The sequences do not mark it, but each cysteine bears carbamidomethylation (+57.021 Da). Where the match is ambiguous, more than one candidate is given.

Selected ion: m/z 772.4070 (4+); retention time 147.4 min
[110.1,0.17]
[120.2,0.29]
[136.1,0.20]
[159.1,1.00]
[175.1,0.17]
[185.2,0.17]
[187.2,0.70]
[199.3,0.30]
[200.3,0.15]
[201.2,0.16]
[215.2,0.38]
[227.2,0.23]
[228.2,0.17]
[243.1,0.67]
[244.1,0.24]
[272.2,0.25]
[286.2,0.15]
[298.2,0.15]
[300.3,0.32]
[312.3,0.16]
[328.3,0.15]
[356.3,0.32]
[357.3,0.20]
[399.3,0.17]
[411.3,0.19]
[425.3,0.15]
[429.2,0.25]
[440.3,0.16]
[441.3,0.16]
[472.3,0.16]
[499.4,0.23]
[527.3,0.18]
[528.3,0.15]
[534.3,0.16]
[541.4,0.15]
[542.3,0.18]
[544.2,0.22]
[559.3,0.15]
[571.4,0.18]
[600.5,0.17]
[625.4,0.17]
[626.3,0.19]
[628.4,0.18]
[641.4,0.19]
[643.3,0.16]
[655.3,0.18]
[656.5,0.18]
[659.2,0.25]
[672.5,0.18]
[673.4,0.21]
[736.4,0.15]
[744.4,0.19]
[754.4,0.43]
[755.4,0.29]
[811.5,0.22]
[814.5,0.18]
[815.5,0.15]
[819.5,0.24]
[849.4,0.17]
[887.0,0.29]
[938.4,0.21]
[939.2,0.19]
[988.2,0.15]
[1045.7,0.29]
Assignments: immonium W at 159.1 | b2 at 187.2 | b4++ at 215.2 | b3 at 300.3 | immonium F at 120.2 | y19++ at 1045.7 | y2 at 272.2 | b4 at 429.2 | y4 at 499.4 | b4-H2O at 411.3 | b6 at 655.3 | b5 at 542.3 | y5 at 628.4 | y6 at 814.5 | immonium H at 110.1 | y1 at 175.1 | y18++ at 988.2
Candidate sequences:
#1 SVLELIENVDVHAIAHLTGGGFWENIPR, probability 0.99
Modifications: none; Calculated monoisotopic mass: 3085.5985 Da; Mass error: +0.1 ppm; Cleavages seen: 12 of 27; Measured neutral mass: 3085.599 Da

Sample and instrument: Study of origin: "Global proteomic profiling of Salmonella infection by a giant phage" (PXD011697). The material is from Salmonella phage SPN3US. Sample conditions: material: cells; medium: M9CA medium with glucose. Digestion was done with trypsin. These spectra were measured on Orbitrap Fusion Lumos. The fragment scans are low resolution (about ±0.5 m/z).